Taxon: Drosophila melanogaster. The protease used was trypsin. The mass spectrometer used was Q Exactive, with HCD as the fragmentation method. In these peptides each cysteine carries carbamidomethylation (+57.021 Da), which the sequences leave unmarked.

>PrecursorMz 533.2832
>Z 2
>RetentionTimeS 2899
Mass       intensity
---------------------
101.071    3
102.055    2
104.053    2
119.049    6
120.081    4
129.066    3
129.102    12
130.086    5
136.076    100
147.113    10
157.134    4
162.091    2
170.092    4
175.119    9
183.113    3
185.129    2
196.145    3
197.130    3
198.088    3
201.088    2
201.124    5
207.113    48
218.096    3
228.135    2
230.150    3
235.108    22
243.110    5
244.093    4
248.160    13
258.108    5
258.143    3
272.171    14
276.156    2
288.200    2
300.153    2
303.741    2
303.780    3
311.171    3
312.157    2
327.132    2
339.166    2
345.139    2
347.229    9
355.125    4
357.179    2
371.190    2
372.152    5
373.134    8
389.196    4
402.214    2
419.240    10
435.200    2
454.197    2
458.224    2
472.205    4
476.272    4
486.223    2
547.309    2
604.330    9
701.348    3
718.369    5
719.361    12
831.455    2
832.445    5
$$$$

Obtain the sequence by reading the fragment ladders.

Neutral mass 1064.552 Da (precursor m/z 533.2832, 2+).

y ions: C-terminus first, starting mass water plus a proton (19.018):
y1 147.113: +128.095 = K
y2 248.160: +101.047 = T
y3 347.229: +99.069 = V
y4 476.272: +129.043 = E
y5 547.309: +71.037 = A
y6 604.330: +57.021 = G
y7 718.369: +114.039 = N
y8 831.455: +113.086 = L/I
Taking the last y ion from MH+ leaves 234.10 = a mass that would fit A + Y, or F + S, or H + P

Putting the steps together: <234.10>LNGAEVTK. This is not a full sequence. Read L as L or I.

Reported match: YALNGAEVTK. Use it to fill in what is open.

YA weighs 234.100, for the gap of 234.10.
Its calculated mass is 1064.550 Da, and the precursor gives 1064.552.

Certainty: confident, 99%
Fragment ions: GA-CO internal 101.07, imm. E 102.06, GA internal 129.07, y1-H2O 129.10, y1-NH3 130.09, imm. Y 136.08, y1 147.11, AL-CO internal 157.13, VT-H2O internal 183.11, AL internal 185.13, AE internal 201.09, VT internal 201.12, a2 207.11, LN internal 228.14, y2-H2O 230.15, b2 235.11, NGA internal 243.11, y2 248.16, GAE internal 258.11, AEV internal 300.15, y3 347.23, GAEV internal 357.18, NGAE internal 372.15, y4 476.27, y5 547.31, y6 604.33, y7-NH3 701.35, y7 718.37, y8 831.46